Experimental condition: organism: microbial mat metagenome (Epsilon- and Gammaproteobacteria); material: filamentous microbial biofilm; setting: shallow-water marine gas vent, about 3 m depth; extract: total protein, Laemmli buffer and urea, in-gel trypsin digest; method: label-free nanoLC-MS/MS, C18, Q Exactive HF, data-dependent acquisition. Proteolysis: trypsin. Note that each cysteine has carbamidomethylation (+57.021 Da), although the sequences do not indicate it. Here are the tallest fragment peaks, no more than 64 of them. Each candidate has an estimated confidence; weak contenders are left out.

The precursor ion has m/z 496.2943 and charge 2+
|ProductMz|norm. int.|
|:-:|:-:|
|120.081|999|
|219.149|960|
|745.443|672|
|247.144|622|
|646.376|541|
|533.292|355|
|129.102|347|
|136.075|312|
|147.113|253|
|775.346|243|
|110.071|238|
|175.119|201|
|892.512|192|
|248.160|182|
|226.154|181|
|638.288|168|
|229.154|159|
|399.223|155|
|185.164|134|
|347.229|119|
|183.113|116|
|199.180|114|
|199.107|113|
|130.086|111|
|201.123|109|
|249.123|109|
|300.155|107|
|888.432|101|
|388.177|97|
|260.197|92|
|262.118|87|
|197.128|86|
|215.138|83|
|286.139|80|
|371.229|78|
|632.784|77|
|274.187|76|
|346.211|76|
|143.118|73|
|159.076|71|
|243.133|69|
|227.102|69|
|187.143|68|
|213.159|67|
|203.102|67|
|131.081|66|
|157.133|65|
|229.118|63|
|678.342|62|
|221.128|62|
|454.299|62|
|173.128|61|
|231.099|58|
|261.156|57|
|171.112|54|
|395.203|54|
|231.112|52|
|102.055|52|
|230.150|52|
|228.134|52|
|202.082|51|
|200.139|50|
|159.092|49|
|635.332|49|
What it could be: unknown